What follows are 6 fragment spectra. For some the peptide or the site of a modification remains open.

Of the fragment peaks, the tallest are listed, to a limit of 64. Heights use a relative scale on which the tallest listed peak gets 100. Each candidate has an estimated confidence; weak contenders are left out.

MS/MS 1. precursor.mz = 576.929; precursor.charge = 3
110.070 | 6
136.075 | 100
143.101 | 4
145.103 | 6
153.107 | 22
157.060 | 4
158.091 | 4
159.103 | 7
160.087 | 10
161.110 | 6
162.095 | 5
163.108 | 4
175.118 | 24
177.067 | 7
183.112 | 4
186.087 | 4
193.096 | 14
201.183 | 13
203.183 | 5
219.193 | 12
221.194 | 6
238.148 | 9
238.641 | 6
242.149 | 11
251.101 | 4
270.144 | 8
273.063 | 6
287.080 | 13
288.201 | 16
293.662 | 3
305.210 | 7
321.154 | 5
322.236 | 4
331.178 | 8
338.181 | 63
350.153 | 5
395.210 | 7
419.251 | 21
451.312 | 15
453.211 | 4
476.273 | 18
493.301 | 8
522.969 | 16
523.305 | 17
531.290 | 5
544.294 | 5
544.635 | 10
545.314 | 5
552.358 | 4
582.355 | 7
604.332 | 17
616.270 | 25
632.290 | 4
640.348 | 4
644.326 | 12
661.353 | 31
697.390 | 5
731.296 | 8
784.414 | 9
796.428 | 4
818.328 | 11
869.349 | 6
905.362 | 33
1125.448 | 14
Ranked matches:
- (itraq8)-NGQGYSSDYDYR (99%)
Modified residues: an iTRAQ 8-plex tag on the N-terminus
Elemental formula: C67[13C]7H105N20[15N]O27
Calculated mass: 1727.7694 Da
Peak assignments:
m/z 136.075: imm(Y)
m/z 158.091: y1-NH3
m/z 175.118: y1
m/z 186.087: int GQ
m/z 251.101: int YS
m/z 305.210: cleaved tag
m/z 321.154: y2-NH3
m/z 338.181: y2
m/z 419.251: b1
m/z 453.211: y3
m/z 476.273: b2
m/z 604.332: b3
m/z 616.270: y4
m/z 644.326: b4-NH3
m/z 661.353: b4
m/z 731.296: y5
m/z 818.328: y6
m/z 905.362: y7
m/z 1125.448: y9

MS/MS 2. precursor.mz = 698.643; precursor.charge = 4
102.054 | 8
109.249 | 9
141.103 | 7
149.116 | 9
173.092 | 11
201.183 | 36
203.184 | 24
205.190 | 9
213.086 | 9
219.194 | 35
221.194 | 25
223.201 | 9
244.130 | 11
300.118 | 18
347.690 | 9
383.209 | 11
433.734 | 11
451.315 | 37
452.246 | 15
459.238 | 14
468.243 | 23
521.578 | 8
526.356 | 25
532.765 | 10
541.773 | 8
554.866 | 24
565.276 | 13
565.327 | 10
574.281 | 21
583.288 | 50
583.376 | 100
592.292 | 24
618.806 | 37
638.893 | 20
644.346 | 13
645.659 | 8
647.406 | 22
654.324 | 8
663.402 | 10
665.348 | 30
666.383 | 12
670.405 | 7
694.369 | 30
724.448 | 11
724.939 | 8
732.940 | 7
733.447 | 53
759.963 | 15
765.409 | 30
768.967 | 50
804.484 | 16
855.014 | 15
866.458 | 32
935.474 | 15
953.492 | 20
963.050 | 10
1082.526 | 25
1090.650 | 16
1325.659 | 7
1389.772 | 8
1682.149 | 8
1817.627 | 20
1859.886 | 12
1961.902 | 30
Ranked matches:
- (itraq8)-M(ox)LEATSETAAATQGGPAK(itraq8)K(itraq8) isolated at M+1 (99%)
Modified residues: an iTRAQ 8-plex tag on the N-terminus, oxidation on M1, an iTRAQ 8-plex tag on K18 and an iTRAQ 8-plex tag on K19
Elemental formula: C98[13C]21H204N31[15N]3O39S
Calculated mass: 2789.5361 Da
Peak assignments:
m/z 102.054: imm(E)
m/z 173.092: int AT
m/z 244.130: int TAA
m/z 451.315: y1
m/z 452.246: b1
m/z 526.356: y4^2
m/z 554.866: y5^2
m/z 565.327: b2
m/z 583.376: y6^2
m/z 638.893: y7-NH3^2
m/z 647.406: y7^2
m/z 666.383: a3
m/z 694.369: b3
m/z 724.448: y9-H2O^2
m/z 724.939: y9-NH3^2
m/z 733.447: y9^2
m/z 759.963: y10-H2O^2
m/z 765.409: b4
m/z 768.967: y10^2
m/z 804.484: y11^2
m/z 855.014: y12^2
m/z 866.458: b5
m/z 935.474: b6-H2O
m/z 953.492: b6
m/z 963.050: y14^2
m/z 1082.526: b7
m/z 1325.659: b10

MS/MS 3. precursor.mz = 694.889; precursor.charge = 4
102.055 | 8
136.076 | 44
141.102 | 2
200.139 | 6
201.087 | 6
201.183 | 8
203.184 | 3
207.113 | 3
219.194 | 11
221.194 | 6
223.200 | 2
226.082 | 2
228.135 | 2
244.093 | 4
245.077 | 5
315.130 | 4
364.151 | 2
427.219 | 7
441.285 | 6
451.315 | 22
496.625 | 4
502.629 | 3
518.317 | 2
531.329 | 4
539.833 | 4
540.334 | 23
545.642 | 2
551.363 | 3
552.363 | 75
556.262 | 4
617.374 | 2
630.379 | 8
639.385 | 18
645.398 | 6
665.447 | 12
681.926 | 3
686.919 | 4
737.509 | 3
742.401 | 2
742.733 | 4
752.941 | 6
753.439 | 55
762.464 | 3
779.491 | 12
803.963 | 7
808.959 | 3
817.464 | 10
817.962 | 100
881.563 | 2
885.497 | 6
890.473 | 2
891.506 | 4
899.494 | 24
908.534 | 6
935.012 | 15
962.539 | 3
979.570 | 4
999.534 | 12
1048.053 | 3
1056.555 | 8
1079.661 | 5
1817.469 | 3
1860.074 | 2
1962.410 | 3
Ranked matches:
- (itraq8)-K(itraq8)GSPTPTLDEYAENITK(itraq8) (99%)
Modified residues: an iTRAQ 8-plex tag on the N-terminus, an iTRAQ 8-plex tag on K1 and an iTRAQ 8-plex tag on K17
Elemental formula: C102[13C]21H202N29[15N]3O39
Calculated mass: 2775.5423 Da
Peak assignments:
m/z 102.055: imm(E)
m/z 136.076: imm(Y)
m/z 200.139: int NI-CO
m/z 201.087: int AE
m/z 226.082: int EN-H2O
m/z 228.135: int NI
m/z 244.093: int EN
m/z 245.077: int DE
m/z 315.130: int AEN
m/z 364.151: int EYA
m/z 427.219: int PTLD
m/z 441.285: b3^2
m/z 451.315: y1
m/z 531.329: b5-H2O^2
m/z 540.334: b5^2
m/z 552.363: y2
m/z 556.262: int PTLDE
m/z 630.379: b7-H2O^2
m/z 639.385: b7^2
m/z 665.447: y3
m/z 686.919: b8-H2O^2
m/z 737.509: b1
m/z 753.439: b9^2
m/z 762.464: y4-NH3
m/z 779.491: y4
m/z 808.959: b10-H2O^2
m/z 817.962: b10^2
m/z 881.563: b3
m/z 891.506: y5-NH3
m/z 899.494: b11^2
m/z 908.534: y5
m/z 935.012: b12^2
m/z 962.539: y6-NH3
m/z 979.570: y6
m/z 999.534: b13^2
m/z 1056.555: b14^2
m/z 1079.661: b5

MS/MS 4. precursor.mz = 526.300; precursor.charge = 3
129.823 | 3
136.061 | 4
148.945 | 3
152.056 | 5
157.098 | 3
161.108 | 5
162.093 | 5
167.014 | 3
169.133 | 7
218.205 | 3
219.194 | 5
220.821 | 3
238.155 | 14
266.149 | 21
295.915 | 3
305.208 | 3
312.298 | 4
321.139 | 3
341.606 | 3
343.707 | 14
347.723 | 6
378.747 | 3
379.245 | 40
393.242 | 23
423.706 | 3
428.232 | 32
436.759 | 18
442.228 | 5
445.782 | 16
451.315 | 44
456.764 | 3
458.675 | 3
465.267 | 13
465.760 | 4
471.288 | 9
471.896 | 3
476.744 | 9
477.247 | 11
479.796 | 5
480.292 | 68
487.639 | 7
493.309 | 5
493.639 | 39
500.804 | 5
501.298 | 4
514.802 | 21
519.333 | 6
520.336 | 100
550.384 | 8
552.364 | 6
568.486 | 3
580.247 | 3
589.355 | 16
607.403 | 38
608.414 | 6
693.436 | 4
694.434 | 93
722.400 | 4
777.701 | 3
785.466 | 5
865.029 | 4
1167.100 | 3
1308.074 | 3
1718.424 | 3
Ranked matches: no peptide assigned

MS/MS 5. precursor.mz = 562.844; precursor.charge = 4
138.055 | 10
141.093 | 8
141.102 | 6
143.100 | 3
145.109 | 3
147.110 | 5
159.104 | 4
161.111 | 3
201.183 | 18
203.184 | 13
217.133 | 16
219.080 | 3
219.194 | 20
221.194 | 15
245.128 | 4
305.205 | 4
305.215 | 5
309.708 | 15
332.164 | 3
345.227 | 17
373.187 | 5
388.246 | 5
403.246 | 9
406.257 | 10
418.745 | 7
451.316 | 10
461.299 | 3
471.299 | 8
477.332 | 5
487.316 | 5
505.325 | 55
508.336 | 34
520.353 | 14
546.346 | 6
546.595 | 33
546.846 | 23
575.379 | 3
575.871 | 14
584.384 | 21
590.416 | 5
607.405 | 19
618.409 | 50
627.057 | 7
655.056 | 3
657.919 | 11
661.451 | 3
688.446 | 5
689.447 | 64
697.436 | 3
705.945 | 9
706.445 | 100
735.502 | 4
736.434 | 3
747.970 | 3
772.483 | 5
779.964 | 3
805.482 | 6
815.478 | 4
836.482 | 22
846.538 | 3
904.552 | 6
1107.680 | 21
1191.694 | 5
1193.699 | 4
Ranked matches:
- (itraq8)-TVLAM(ox)PFQK(itraq8)VGK(itraq8) isolated at M+1 (99%)
Modified residues: an iTRAQ 8-plex tag on the N-terminus, oxidation on M5, an iTRAQ 8-plex tag on K9 and an iTRAQ 8-plex tag on K12
Elemental formula: C82[13C]21H175N24[15N]3O25S
Calculated mass: 2246.3589 Da
Peak assignments:
m/z 217.133: int PF-CO
m/z 219.080: int AM(ox)
m/z 245.128: int PF
m/z 305.215: cleaved tag
m/z 332.164: int LAM(ox)
m/z 373.187: int PFQ
m/z 406.257: b1
m/z 451.316: y1
m/z 471.299: y7^3
m/z 477.332: a2
m/z 487.316: b2-H2O
m/z 505.325: b2
m/z 508.336: y2
m/z 520.353: y4^2
m/z 546.595: prec-CH4SO^4
m/z 546.846: prec-CH4SO^4 isotope
m/z 575.871: y5-NH3^2
m/z 584.384: y5^2
m/z 590.416: a3
m/z 607.405: y3
m/z 618.409: b3
m/z 657.919: y6^2
m/z 661.451: a4
m/z 689.447: b4
m/z 706.445: y7^2
m/z 747.970: y8-CH4SO^2
m/z 772.483: b5-CH4SO
m/z 779.964: y8^2
m/z 805.482: int PFQK(itraq8)
m/z 815.478: y9^2
m/z 836.482: b5
m/z 904.552: int PFQK(itraq8)V

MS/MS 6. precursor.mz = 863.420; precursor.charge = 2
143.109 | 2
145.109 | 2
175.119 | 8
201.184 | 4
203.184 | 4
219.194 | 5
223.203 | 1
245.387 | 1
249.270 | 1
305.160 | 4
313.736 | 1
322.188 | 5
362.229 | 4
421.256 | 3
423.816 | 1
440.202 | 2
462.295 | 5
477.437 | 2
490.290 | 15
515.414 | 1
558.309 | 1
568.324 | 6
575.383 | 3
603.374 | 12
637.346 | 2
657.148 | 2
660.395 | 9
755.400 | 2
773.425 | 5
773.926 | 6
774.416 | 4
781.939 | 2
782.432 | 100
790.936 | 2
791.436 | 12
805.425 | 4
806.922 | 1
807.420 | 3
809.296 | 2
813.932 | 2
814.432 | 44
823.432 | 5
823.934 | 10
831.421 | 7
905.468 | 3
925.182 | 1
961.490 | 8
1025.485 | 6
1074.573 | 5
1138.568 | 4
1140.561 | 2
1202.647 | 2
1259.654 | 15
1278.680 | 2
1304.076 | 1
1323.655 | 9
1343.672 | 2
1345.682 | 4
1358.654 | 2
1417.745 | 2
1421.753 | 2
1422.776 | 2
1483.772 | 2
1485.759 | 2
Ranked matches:
- (itraq8)-GQLGPSM(ox)S(ph)FVFR (75%)
- (itraq8)-GQLGP(ox)SMS(ph)FVFR (15%)
Peak assignments (first sequence):
m/z 175.119: y1
m/z 305.160: y2-NH3
m/z 322.188: y2
m/z 362.229: b1
m/z 421.256: y3
m/z 462.295: a2
m/z 490.290: b2
m/z 568.324: y4
m/z 575.383: a3
m/z 603.374: b3
m/z 637.346: y5-H3PO4
m/z 660.395: b4
m/z 814.432: prec-H3PO4^2
m/z 831.421: prec-CH4SO^2
m/z 1025.485: y9-H3PO4
m/z 1138.568: y10-H3PO4

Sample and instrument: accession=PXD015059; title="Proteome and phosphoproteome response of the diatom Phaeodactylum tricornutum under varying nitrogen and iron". The sample derives from Phaeodactylum tricornutum. Analysis was carried out on LTQ Orbitrap Velos.